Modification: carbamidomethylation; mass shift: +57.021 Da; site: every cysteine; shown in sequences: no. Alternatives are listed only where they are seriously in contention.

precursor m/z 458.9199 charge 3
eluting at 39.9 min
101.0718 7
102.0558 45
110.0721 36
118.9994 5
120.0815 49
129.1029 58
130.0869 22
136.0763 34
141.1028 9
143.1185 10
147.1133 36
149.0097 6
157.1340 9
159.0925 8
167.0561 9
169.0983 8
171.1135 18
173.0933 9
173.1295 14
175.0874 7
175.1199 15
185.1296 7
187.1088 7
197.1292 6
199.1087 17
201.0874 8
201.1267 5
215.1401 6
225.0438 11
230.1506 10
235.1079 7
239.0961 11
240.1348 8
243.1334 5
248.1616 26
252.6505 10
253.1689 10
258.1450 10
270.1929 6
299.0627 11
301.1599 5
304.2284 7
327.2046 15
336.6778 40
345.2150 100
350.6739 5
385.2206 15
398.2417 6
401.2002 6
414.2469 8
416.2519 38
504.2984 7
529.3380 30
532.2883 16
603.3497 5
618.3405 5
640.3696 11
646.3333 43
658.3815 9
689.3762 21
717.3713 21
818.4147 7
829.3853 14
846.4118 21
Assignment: IRDFNAELAPTK (firm, 99%)
Mods: none
Precursor error: +5.5 ppm
Explained intensity: 71%
Measured neutral mass: 1373.738 Da
Order not fixed by the main ion series: I1-R2
Matched peaks: imm(E) at 102.0558; imm(F) at 120.0815; y1-H2O at 129.1029; y1-NH3 at 130.0869; int AP-CO at 141.1028; y1 at 147.1133; int LA-CO at 157.1340; int AP at 169.0983; int PT-CO at 171.1135; int AE-CO at 173.0933; int LA at 185.1296; int PT at 199.1087; int AE at 201.0874; int EL-CO at 215.1401; y2-H2O at 230.1506; int EL at 243.1334; y2 at 248.1616; b2-NH3 at 253.1689; b2 at 270.1929; y3-H2O at 327.2046; y3 at 345.2150; b6-NH3²⁺ at 350.6739; b3 at 385.2206; y4-H2O at 398.2417; y4 at 416.2519; a4 at 504.2984; y5 at 529.3380; b4 at 532.2883; a5 at 618.3405; y6-H2O at 640.3696; b5 at 646.3333; y6 at 658.3815; a6 at 689.3762; b6 at 717.3713; a7 at 818.4147; b7-NH3 at 829.3853; b7 at 846.4118

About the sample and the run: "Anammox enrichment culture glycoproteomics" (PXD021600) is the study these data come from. Species listed for the study: Candidatus Kuenenia stuttgartensis and Candidatus Brocadia sapporoensis. The sample: material: enrichment culture biomass. The digest was prepared with trypsin. Spectra were acquired by HCD fragmentation; the instrument was Q Exactive.